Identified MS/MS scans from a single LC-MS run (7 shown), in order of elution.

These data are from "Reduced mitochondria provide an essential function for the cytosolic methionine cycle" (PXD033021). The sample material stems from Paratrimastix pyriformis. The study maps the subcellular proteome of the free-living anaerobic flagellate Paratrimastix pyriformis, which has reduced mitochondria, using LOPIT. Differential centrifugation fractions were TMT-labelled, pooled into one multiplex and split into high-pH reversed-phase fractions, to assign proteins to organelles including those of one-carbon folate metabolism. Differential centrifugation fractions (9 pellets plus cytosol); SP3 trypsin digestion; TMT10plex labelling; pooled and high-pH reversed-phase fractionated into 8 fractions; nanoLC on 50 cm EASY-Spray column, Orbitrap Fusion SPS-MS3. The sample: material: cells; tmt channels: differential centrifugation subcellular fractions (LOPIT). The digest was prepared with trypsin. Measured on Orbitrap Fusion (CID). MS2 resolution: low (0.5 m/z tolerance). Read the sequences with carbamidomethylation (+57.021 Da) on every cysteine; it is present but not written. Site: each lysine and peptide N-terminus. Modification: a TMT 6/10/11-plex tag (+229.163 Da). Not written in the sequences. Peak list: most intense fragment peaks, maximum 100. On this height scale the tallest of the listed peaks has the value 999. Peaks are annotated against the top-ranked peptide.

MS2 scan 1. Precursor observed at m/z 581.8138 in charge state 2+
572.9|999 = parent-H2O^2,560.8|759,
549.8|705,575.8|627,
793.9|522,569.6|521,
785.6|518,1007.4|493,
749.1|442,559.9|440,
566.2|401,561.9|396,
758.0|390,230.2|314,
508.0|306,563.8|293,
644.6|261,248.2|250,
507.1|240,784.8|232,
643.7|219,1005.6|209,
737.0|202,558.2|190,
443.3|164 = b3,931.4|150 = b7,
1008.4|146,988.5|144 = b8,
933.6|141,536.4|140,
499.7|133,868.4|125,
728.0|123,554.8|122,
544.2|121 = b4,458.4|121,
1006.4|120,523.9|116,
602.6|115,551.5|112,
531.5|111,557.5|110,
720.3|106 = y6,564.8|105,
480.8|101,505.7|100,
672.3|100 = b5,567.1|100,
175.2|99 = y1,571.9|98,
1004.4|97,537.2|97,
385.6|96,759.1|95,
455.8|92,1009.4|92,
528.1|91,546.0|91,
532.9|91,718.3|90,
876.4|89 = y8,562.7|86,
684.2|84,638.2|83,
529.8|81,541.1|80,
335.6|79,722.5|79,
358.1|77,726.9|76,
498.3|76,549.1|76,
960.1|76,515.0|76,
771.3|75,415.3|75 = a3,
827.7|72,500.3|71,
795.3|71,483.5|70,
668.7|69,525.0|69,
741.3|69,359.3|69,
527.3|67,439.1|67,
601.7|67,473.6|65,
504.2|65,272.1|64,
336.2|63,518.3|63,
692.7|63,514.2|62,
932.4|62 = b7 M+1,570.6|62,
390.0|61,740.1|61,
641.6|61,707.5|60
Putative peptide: GGVTQCVGR
Assignment confidence: 90%

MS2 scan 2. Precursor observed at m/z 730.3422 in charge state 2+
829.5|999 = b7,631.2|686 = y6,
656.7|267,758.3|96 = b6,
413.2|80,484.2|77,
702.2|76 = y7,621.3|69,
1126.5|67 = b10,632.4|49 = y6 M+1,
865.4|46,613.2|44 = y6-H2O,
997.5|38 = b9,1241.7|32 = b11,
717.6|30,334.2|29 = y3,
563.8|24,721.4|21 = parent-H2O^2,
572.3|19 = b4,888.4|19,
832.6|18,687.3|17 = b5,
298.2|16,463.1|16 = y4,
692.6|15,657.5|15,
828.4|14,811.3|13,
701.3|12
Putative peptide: AAAEDAAPAEDAE
Assignment confidence: 99%

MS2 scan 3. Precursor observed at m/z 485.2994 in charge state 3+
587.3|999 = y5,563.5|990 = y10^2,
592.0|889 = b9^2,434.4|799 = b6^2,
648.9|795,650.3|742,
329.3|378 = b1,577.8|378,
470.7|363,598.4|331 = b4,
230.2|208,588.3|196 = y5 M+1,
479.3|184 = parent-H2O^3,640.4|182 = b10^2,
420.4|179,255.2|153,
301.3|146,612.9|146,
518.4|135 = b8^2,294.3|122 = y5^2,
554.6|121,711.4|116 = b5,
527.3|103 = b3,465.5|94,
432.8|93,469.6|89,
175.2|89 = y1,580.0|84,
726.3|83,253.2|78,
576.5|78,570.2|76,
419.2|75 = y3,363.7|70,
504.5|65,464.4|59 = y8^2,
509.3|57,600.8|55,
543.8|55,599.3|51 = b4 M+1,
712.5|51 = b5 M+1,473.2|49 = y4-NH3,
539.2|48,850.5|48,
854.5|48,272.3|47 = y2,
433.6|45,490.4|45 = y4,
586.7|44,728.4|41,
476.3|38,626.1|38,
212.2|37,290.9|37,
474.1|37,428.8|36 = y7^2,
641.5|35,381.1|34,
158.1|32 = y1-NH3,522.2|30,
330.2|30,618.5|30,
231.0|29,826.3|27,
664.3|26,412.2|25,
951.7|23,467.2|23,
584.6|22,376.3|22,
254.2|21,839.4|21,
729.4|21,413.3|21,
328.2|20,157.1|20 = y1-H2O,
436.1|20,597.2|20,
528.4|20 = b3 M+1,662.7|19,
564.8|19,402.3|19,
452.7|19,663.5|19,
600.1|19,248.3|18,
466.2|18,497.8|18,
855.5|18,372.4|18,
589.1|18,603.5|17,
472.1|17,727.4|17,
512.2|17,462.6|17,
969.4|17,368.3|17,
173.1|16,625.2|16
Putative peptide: VPTALRPAFPR
Assignment confidence: 99%

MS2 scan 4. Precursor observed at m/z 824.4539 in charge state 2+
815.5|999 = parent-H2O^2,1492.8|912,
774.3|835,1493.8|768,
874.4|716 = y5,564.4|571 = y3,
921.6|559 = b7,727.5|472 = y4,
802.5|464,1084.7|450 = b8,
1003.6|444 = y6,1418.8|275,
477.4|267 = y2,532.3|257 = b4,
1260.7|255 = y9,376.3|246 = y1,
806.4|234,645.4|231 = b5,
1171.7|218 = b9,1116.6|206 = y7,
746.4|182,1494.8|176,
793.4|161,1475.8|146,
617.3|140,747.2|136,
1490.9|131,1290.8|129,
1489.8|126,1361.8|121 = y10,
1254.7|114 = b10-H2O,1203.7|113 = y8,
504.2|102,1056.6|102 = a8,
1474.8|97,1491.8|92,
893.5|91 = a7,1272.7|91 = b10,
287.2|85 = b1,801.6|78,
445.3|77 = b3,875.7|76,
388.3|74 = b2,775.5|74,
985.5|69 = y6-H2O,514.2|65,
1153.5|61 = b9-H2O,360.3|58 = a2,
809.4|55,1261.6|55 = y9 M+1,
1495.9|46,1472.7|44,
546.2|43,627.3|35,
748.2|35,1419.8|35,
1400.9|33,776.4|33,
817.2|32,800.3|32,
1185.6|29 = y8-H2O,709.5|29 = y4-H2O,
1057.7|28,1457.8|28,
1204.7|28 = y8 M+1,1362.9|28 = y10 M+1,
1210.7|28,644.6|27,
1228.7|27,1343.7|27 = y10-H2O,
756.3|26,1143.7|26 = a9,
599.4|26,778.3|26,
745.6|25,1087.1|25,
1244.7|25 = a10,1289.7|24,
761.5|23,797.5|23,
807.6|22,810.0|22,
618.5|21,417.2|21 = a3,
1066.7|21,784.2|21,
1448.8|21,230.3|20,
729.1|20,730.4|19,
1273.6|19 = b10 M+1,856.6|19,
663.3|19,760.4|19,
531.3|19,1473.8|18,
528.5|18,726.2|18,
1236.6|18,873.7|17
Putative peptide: GTGSLEFYSTK
Assignment confidence: 99%

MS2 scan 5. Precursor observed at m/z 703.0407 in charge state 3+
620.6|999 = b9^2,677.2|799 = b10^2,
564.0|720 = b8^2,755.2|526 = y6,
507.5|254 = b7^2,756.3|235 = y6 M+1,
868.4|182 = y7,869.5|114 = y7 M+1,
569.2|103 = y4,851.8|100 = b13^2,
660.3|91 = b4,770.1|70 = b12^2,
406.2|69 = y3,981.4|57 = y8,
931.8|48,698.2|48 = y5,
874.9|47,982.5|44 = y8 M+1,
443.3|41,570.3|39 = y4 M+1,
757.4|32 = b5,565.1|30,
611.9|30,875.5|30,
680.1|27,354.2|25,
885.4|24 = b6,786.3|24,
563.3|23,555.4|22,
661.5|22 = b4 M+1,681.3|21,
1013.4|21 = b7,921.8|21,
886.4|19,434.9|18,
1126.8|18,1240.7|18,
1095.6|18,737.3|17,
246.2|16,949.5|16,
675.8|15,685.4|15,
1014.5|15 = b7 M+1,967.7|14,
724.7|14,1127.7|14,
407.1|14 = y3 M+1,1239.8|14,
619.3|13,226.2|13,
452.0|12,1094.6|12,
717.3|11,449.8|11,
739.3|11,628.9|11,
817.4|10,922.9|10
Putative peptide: LTTDPQQLLIGEYCAR
Assignment confidence: 99%

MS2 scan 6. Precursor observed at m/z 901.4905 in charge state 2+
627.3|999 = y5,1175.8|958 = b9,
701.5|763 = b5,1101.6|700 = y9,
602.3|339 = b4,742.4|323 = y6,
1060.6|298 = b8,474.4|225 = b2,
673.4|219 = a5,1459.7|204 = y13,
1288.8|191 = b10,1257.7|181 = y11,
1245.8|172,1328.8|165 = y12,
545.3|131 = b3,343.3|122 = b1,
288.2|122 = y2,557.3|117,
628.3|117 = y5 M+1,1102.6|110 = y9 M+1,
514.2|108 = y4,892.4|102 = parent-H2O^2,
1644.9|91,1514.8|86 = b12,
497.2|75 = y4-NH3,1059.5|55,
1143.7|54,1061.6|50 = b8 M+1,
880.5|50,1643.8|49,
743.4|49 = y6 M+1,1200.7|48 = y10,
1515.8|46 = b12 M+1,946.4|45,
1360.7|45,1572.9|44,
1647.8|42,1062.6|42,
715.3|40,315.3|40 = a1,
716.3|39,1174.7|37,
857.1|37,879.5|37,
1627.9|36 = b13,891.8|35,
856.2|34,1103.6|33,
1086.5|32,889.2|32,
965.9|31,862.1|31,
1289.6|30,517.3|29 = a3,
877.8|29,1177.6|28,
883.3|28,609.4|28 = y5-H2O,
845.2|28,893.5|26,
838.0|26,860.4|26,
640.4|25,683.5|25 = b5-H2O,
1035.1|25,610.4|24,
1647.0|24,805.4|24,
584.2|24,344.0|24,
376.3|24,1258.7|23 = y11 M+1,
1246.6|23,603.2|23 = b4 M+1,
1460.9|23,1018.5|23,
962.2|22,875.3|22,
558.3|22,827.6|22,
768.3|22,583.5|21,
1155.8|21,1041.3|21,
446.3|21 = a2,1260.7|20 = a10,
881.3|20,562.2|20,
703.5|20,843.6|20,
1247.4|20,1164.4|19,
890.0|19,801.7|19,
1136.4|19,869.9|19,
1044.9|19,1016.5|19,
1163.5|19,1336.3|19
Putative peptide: LMAGVPFDDIPELR
Assignment confidence: 99%

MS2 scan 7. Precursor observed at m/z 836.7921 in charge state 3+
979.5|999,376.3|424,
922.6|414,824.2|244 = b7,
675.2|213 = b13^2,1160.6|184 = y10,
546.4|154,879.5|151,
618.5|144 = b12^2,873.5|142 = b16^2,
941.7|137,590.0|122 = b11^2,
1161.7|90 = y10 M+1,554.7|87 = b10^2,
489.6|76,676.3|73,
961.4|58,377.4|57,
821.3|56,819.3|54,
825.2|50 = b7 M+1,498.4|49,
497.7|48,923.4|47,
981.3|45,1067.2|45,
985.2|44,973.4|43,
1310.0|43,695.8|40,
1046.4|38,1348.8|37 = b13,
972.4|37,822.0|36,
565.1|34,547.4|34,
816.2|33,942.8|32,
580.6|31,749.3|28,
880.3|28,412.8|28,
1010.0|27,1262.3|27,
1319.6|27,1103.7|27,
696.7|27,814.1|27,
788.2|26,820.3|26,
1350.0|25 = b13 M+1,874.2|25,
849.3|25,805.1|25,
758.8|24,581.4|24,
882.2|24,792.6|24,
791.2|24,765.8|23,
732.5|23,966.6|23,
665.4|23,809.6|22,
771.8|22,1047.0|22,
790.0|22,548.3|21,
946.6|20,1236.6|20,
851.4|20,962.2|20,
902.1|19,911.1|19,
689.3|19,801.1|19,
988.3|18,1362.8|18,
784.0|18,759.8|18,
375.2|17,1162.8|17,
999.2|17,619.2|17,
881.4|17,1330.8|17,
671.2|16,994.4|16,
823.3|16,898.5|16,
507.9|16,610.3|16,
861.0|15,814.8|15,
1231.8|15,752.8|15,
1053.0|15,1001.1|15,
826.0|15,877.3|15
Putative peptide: GAPALQGLGLAGLPWLQAGDAM[Oxidation]R
Assignment confidence: 90%